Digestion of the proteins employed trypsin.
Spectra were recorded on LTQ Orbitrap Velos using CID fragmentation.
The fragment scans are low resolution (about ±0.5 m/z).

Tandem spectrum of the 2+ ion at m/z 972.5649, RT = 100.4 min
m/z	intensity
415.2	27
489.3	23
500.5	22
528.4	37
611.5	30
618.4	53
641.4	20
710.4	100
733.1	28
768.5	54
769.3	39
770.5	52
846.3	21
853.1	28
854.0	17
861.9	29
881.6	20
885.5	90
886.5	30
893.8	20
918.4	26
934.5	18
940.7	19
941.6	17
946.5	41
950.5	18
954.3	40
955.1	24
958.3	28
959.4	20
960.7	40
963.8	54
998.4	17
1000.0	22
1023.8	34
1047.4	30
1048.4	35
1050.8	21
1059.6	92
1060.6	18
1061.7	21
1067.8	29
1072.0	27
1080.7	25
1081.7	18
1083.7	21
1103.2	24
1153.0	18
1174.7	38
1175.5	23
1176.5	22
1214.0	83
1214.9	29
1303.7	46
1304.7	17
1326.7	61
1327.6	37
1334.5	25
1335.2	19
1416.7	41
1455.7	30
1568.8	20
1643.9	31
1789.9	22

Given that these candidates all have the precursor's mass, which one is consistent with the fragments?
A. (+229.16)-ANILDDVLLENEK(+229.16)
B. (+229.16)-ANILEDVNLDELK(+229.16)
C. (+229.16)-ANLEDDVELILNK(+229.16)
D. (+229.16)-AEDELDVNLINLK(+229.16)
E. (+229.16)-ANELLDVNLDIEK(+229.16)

(B)
Matched b and y ions per candidate: 9 for A, 18 for B, 6 for C, 4 for D and 12 for E.

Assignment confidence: near certain, 99%
Peak identities: 1059.6 y7 | 885.5 b6 | 1326.7 b10 | 963.8 p-H2O^2 | 618.4 y3 | 770.5 b5 | 1303.7 y9 | 1416.7 y10 | 960.7 y6 | 1174.7 y8 | 1327.6 b10 isotope | 528.4 b3 | 1643.9 y12 | 886.5 b6 isotope | 1455.7 b11 | 415.2 b2 | 1080.7 b8-H2O | 489.3 y2 | 1175.5 y8 isotope | 500.5 a3 | 641.4 b4 | 1568.8 b12 | 1060.6 y7 isotope | 1081.7 b8-H2O isotope | 1304.7 y9 isotope